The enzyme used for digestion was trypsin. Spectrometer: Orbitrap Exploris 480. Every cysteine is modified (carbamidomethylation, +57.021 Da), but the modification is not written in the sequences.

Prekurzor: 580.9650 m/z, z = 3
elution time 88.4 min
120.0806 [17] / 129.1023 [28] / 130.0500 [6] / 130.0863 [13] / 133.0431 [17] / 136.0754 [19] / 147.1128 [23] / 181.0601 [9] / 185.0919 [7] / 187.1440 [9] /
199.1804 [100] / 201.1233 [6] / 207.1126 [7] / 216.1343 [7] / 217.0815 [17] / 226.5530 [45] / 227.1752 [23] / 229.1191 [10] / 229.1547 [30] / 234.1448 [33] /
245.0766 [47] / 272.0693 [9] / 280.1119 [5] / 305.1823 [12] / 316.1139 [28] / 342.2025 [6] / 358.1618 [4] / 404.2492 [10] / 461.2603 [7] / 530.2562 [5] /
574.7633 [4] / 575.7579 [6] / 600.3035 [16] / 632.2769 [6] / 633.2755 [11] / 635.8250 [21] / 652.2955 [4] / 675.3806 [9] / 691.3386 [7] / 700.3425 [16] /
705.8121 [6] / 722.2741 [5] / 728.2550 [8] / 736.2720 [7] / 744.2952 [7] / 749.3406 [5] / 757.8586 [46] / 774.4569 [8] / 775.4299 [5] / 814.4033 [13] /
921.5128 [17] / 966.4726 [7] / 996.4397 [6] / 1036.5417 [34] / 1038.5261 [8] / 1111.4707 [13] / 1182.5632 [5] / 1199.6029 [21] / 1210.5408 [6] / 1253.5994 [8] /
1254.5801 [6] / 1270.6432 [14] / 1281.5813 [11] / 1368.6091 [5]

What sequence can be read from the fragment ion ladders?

The 3+ precursor ion, m/z 580.9650, has neutral mass 1739.873 Da.

y series, C-terminal end first, starting from the mass of water plus a proton (19.018):
y1 147.1128: +128.0950 = K
y2 234.1448: +87.0320 = S
y3 305.1823: +71.0375 = A
y4 404.2492: +99.0669 = V
y6 675.3806: +271.1314 = a gap that may be D + R (this step gives no order)
y8 921.5128: +246.1322 = a gap that may be F + V (this step gives no order)
y9 1036.5417: +115.0289 = D
y10 1199.6029: +163.0612 = Y
y11 1270.6432: +71.0403 = A
Spacing between the final y ion and MH+: 470.24 = residues left unassigned

b ladder, read from the N-terminal end, beginning with a proton (1.007):
b2 227.1752: +226.1679 = a mass that would fit L/I + L/I
b3 342.2025: +115.0273 = D

b 342.2025 plus y 1270.6432 differs from the neutral mass plus two protons by 129.04 = E

Reading, N- to C-terminus: (226.1679 Da)DEAYD(246.1322 Da)(271.1314 Da)VASK (unresolved stretches are given as masses).

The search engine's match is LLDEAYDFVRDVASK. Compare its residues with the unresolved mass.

226.1679 Da is LL, whose residues add up to 226.168.
246.1322 Da is FV, whose residues add up to 246.137.
271.1314 Da is RD, whose residues add up to 271.128.
The whole peptide comes to 1739.873 Da, against 1739.873 measured.

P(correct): 0.99
Fragment annotation: F immonium (120.0806) | y1-H2O (129.1023) | y1-NH3 (130.0863) | Y immonium (136.0754) | y1 (147.1128) | a2 (199.1804) | int LD-CO (201.1233) | y2-H2O (216.1343) | int DE-CO (217.0815) | b2 (227.1752) | int LD (229.1191) | y2 (234.1448) | int DE (245.0766) | y3 (305.1823) | int DEA (316.1139) | b3 (342.2025) | int LDE (358.1618) | y4 (404.2492) | y8^2 (461.2603) | y10^2 (600.3035) | y11^2 (635.8250) | y6 (675.3806) | y12-H2O^2 (691.3386) | y12^2 (700.3425) | y13-NH3^2 (749.3406) | y13^2 (757.8586) | y14^2 (814.4033) | y8 (921.5128) | y9 (1036.5417) | y10 (1199.6029) | y11 (1270.6432)